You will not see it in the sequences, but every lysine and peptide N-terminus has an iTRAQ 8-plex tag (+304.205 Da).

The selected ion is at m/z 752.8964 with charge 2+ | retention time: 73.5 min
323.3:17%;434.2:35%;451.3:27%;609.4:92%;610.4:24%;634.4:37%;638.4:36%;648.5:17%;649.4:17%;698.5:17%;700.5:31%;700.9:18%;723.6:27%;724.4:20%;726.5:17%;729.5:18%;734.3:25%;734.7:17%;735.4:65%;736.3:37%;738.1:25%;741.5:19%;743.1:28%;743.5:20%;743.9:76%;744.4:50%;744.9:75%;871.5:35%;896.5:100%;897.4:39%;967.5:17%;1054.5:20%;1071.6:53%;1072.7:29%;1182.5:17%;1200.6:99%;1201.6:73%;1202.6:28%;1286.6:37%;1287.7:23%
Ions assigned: 896.5 [b(5)], 609.4 [y(3)], 743.9 [p-18(2+)], 1071.6 [y(7)], 897.4 [b(5) M+1], 634.4 [b(3)], 871.5 [y(5)], 434.2 [b(1)], 1072.7 [y(7) M+1], 451.3 [y(1)], 610.4 [y(3) M+1], 1054.5 [b(7)], 724.4 [y(4)], 967.5 [b(6)]
Likeliest peptide: EAEFDASK
Certainty: high, 99%
PTMs: only the fixed ones | Chemical formula: C52[13C]14H105N15[15N]2O22 | Calculated mass: 1503.8030 Da | Precursor mass error: -16.5 ppm | Share of listed intensity explained: 41% | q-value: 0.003 | Source protein: Myosin light chain 3 (Myl3, P16409) | Location: 39-46 | Organism: Rattus norvegicus | Precursor neutral mass: 1503.778 Da

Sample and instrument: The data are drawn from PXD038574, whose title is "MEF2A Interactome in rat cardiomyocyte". The biological source of the sample is Rattus norvegicus. Digest: trypsin. Setup: Orbitrap Fusion, CID. Fragment masses are of low resolution, good to about 0.5 m/z.